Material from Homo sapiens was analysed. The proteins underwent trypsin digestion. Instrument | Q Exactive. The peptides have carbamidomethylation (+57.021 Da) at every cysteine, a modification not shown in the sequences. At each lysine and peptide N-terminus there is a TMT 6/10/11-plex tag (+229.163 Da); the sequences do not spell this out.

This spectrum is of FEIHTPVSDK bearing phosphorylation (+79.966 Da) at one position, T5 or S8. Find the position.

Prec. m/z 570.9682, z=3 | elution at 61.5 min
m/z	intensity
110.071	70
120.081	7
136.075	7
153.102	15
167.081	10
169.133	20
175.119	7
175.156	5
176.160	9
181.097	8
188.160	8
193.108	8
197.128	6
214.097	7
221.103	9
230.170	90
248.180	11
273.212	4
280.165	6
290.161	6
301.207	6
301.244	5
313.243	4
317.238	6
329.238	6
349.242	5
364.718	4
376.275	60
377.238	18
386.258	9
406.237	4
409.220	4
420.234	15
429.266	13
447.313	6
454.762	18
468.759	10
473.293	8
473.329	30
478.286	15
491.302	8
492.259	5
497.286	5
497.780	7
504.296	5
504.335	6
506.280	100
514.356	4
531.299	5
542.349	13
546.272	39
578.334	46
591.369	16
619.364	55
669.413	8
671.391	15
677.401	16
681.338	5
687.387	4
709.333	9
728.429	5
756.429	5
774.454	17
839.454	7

The location is T5: FEIHT[Phospho]PVSDK. Supporting ion data: y3 at 578.334, y4 at 677.401 and y5 at 774.454. Fit: T5, not S8.

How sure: 99%
Fragment matches: 110.071 -> imm(H); 120.081 -> imm(F); 169.133 -> int(PV-CO); 197.128 -> int(PV); 230.170 -> cleaved tag; 349.242 -> a1; 376.275 -> y1; 377.238 -> b1; 420.234 -> b5-H3PO4++; 468.759 -> b6-H3PO4++; 473.293 -> y2-H2O; 478.286 -> a2; 491.302 -> y2; 497.780 -> y7-H3PO4++; 506.280 -> b2; 578.334 -> y3; 591.369 -> a3; 619.364 -> b3; 677.401 -> y4; 728.429 -> a4; 756.429 -> b4; 774.454 -> y5; 839.454 -> b5-H3PO4